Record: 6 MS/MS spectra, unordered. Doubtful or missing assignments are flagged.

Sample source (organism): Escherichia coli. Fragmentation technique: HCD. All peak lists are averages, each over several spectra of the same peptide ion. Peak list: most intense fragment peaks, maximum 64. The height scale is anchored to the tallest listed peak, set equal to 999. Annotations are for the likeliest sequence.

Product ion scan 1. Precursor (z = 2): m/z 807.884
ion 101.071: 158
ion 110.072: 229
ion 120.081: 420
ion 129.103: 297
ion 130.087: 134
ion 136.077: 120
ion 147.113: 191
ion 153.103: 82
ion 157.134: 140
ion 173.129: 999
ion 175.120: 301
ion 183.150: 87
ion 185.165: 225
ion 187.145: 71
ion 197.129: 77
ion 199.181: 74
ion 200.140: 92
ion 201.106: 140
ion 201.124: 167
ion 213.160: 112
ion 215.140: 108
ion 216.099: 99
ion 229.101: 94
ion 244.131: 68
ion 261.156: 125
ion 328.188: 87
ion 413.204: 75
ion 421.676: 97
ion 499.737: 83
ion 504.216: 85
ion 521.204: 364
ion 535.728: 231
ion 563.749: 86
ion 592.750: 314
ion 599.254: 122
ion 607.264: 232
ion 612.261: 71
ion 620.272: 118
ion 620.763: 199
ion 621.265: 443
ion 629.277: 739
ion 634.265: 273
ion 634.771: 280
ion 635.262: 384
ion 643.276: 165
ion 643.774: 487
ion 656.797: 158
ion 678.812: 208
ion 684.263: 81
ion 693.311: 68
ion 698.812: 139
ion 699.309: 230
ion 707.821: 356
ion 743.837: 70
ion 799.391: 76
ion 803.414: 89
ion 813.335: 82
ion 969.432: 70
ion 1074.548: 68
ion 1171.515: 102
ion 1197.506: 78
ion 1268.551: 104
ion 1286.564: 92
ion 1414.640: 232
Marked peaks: 147.113 [y1 +K] | 261.156 [y2 +N] | 612.261 [y5 +AE(+37.96)L] | 1414.640 [y12] | 707.821 [y12 2+] | 201.124 [b2 +TV] | 1074.548 [b10] | 129.103 [y1-H2O] | 130.087 [y1-NH3] | 244.131 [y2-NH3] | 698.812 [y12-H2O 2+] | 699.309 [y12-NH3 2+] | 173.129 [a2] | 799.391 [prec-NH3 2+] | 120.081 [imm F]
Proposed sequence: TVPMFNEALAELNK and a potassium ion in place of a proton (+37.956 Da), position not fixed by the fragments
Probability correct: 90%
Source protein: Small ribosomal subunit protein uS2 (rpsB, P0A7V0)

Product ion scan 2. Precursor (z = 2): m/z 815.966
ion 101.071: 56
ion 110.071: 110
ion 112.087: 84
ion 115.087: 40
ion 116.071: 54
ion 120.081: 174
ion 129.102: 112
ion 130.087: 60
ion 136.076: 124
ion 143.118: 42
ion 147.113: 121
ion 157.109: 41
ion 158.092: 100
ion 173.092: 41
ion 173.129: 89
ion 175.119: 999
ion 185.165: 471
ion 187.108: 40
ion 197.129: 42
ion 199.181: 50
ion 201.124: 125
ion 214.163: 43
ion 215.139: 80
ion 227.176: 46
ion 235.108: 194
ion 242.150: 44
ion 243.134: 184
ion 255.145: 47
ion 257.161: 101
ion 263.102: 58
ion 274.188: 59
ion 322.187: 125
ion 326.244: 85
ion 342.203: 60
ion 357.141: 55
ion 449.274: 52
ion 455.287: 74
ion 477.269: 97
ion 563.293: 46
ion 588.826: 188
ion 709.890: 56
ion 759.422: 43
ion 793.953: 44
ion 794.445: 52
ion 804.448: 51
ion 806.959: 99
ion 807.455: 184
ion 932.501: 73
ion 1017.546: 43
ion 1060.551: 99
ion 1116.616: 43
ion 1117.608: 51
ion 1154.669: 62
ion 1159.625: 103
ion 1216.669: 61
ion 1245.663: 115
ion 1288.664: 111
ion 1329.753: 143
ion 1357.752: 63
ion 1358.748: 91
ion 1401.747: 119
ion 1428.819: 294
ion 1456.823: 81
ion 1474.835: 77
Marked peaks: 175.119 [y1 +R] | 274.188 [y2 +V] | 1154.669 [y11] | 709.890 [y13 2+ +LE(+21.98)] | 759.422 [y14 2+ +V] | 326.244 [b3 +LVL] | 477.269 [b4 +E(+21.98)] | 1357.752 [b13] | 1456.823 [b14 +V] | 157.109 [y1-H2O] | 158.092 [y1-NH3] | 257.161 [y2-NH3] | 1288.664 [y12-NH3] | 1401.747 [y13-NH3] | 185.165 [a2] | 449.274 [a4] | 1329.753 [a13] | 1428.819 [a14] | 806.959 [prec-H2O 2+] | 807.455 [prec-NH3 2+] | 242.150 [internal QL] | 101.071 [imm Q] | 112.087 [imm R-NH3] | 1358.748 [b13 13C]
Proposed sequence: LVLEVQQQLGGGIVR with a sodium ion in place of a proton (+21.982 Da); the site is not settled
Probability correct: 90%
Source protein: ATP synthase subunit beta (atpD, P0ABB4)

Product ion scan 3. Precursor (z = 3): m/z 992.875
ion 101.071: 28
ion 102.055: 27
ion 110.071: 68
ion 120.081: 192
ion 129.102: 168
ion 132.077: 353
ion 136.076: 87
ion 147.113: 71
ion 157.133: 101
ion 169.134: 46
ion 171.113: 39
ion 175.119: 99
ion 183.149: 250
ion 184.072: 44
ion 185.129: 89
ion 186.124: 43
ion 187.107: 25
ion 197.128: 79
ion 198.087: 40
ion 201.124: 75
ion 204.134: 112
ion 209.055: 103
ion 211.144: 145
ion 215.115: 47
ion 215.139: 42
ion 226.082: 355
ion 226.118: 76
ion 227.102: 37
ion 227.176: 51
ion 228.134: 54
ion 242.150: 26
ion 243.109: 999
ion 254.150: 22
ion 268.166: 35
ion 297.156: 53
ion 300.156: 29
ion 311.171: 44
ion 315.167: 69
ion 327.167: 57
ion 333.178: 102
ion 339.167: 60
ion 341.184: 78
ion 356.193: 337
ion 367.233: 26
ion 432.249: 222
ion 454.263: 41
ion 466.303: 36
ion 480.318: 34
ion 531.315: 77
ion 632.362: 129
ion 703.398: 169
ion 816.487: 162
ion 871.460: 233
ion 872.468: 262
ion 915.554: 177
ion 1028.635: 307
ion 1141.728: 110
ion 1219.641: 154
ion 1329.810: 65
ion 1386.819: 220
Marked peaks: 147.113 [y1 +K] | 204.134 [y2 +G] | 333.178 [y3 +E] | 432.249 [y4 +V] | 531.315 [y5 +V] | 632.362 [y6 +T] | 703.398 [y7 +A] | 816.487 [y8 +L] | 915.554 [y9 +V] | 1028.635 [y10 +I] | 1141.728 [y11 +I] | 1329.810 [y13 +ST] | 1386.819 [y14 +G] | 129.102 [y1-H2O] | 186.124 [y2-H2O] | 187.107 [y2-NH3] | 315.167 [y3-H2O] | 197.128 [b2-CH4SO] | 157.133 [internal LA-CO] | 171.113 [internal LG] | 185.129 [internal LA] | 201.124 [internal TV] | 215.115 [internal NQ-CO] | 215.139 [internal TI] | 227.176 [internal II] | 242.150 [internal QL] | 243.109 [internal NQ] | 356.193 [internal NQL] | 101.071 [imm Q] | 102.055 [imm E]
Proposed sequence: M(+15.99)LRTM(+15.99)VDDLKNQLGSTIIVLATVVEGK
Probability correct: 99%
Intensity explained: 57%; Source protein: Alanine--tRNA ligase (alaS, P00957)

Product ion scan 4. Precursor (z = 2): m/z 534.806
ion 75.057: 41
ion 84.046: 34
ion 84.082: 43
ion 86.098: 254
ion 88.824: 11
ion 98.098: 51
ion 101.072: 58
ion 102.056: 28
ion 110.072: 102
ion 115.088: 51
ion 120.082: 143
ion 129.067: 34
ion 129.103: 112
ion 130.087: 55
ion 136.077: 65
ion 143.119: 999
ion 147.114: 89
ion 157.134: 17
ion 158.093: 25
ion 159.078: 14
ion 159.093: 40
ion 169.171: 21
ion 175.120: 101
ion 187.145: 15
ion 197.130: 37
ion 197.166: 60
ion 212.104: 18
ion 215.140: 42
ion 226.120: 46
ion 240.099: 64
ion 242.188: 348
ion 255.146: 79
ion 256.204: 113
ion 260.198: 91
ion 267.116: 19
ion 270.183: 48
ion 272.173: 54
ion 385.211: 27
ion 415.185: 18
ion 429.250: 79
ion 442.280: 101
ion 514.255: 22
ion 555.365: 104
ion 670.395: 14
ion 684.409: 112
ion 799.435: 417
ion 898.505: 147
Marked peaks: 175.120 [y1 +R] | 272.173 [y2 +P] | 442.280 [y4 +GL] | 555.365 [y5 +I] | 684.409 [y6 +E] | 799.435 [y7 +D] | 898.505 [y8 +V] | 270.183 [b2 +(+57.02)-IV] | 385.211 [b3 +D] | 514.255 [b4 +E] | 158.093 [y1-NH3] | 255.146 [y2-NH3] | 143.119 [a1] | 242.188 [a2] | 415.185 [internal DEIG] | 84.046 [imm E-H2O] | 86.098 [imm L/I] | 102.056 [imm E]
Proposed sequence: (+57.02)-IVDEIGLPR
Probability correct: 99%
Intensity explained: 65%; Source protein: Lactaldehyde dehydrogenase (aldA, P25553)

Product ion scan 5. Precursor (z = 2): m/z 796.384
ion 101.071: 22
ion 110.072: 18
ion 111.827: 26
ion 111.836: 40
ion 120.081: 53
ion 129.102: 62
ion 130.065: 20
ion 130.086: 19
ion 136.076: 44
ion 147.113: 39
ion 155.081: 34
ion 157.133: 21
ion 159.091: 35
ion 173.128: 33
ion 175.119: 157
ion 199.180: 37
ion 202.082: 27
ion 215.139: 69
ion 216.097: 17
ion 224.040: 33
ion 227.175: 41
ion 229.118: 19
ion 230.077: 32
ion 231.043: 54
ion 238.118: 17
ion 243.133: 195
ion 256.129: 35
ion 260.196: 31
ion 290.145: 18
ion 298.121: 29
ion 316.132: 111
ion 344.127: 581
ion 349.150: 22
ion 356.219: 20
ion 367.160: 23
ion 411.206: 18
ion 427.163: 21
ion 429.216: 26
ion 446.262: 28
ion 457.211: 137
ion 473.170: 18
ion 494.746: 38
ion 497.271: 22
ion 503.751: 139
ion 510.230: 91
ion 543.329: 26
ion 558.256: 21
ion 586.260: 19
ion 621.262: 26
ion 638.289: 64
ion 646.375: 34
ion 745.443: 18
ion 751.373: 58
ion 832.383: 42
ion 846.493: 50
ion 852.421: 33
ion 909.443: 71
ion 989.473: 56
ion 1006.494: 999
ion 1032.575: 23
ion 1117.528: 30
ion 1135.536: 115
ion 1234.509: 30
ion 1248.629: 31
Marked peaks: 147.113 [y1 +K] | 260.196 [y2 +L] | 446.262 [y4 +AD] | 646.375 [y6 +TV] | 745.443 [y7 +V] | 846.493 [y8 +T] | 1032.575 [y9 +W] | 230.077 [b2 +ND] | 129.102 [y1-H2O] | 130.086 [y1-NH3] | 202.082 [a2] | 159.091 [imm W]
Proposed sequence: NDDNS(+14.02)WTVTVADLK
Probability correct: 50%
Lower-ranked matches: NDDNTWTVTVADLK (confidence 40%)

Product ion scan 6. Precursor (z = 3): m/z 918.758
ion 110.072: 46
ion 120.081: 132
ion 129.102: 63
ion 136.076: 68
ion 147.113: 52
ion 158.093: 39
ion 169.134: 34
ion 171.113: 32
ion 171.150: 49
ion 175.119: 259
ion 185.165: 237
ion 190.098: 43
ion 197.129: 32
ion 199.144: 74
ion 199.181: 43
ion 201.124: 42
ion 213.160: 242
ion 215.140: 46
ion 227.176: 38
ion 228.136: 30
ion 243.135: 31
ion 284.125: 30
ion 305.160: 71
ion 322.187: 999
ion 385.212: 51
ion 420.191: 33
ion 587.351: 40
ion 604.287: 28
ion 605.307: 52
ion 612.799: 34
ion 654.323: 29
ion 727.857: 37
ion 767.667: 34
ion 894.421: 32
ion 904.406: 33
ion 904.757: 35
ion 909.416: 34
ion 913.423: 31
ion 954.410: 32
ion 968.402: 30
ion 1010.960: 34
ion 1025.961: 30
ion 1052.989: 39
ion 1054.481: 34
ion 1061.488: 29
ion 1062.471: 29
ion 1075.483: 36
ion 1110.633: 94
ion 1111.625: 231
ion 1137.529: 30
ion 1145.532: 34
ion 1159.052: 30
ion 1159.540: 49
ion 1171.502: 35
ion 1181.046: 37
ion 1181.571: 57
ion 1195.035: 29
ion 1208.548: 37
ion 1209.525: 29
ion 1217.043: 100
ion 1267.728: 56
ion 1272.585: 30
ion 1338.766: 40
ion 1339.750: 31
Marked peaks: 175.119 [y1 +R] | 322.187 [y2 +F] | 605.307 [y5 +PAD] | 894.421 [y8 +GMT] | 1272.585 [y12] | 213.160 [b2 +VL] | 158.093 [y1-NH3] | 305.160 [y2-NH3] | 420.191 [y3-NH3] | 185.165 [a2] | 199.181 [internal LI-CO] | 227.176 [internal LI] | 228.136 [internal QV] | 284.125 [internal PAD] | 120.081 [imm F] | 136.076 [imm Y]
Proposed sequence: VLIEATSNQVNQFGGYTGMTPADFR, carrying a potassium ion in place of a proton (+37.956 Da) at an undetermined site
Probability correct: 90%
Source protein: D-tagatose-1,6-bisphosphate aldolase subunit GatZ (gatZ, P0C8J8)